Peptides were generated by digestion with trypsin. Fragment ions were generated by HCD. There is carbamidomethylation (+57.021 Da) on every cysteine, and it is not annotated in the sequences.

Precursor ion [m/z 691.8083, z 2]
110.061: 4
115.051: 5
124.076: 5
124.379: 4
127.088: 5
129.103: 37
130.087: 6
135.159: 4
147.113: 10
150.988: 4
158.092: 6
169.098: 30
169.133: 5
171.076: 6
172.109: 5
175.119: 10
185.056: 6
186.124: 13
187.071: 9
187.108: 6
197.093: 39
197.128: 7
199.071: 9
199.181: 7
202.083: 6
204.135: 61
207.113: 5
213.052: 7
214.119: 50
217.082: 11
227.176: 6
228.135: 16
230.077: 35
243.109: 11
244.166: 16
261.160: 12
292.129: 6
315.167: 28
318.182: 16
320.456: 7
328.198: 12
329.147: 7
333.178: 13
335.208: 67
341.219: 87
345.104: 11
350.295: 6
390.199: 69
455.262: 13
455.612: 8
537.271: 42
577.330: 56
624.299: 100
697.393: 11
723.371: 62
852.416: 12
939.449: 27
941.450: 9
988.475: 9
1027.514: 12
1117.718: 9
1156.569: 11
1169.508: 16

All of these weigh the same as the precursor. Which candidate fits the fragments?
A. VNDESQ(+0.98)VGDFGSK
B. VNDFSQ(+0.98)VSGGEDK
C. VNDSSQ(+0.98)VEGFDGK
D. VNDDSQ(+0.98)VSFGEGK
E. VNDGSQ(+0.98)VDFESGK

D.

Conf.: high
Marked peaks:
ion	m/z
y(1)	147.11
y(2)	204.14
y(3)	333.18
y(4)	390.20
y(5)	537.27
y(6)	624.30
y(7)	723.37
y(8)	852.42
y(9)	939.45
y(11)	1169.51
b(2)	214.12
b(3)	329.15
y(1)-H2O	129.10
y(1)-NH3	130.09
y(2)-NH3	187.11
y(3)-H2O	315.17
b(2)-NH3	197.09
a(2)	186.12
int(GE)	187.07
int(SQ(+0.98)-H2O)	199.07
int(ND-CO)	202.08
int(SQ(+0.98))	217.08
int(ND)	230.08
int(SFG)	292.13
int(NDD)	345.10